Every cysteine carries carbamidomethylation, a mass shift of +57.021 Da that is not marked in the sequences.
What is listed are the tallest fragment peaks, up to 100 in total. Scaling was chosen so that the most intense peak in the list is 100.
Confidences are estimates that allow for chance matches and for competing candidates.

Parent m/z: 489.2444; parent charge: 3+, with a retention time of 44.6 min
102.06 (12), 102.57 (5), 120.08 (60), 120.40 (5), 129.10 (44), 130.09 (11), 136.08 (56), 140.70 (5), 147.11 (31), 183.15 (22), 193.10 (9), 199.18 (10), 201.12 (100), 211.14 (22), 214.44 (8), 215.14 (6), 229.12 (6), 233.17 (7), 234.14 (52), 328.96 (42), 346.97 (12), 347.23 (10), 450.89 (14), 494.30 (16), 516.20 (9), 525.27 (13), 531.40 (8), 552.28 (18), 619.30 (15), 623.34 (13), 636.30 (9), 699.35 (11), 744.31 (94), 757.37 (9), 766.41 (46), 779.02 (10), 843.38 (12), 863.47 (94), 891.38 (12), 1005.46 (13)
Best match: DIERDDVEFISK (almost certain)
Mods: none
Chemical formula: C63H100N16O24
Bonds covered: 7 of 11
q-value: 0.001
Precursor neutral mass: 1464.711 Da
Assigned peaks:
102.06: imm(E)
120.08: imm(F)
129.10: y1-H2O
130.09: y1-NH3
147.11: y1
201.12: a2
229.12: b2
234.14: y2
347.23: y3
494.30: y4
516.20: ERDD internal
619.30: y10^2
623.34: y5
744.31: b6
843.38: b7

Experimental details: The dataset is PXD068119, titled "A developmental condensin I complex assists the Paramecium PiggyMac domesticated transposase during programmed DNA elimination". This sample is of Paramecium tetraurelia origin. Digest: trypsin. Run on timsTOF Pro 2.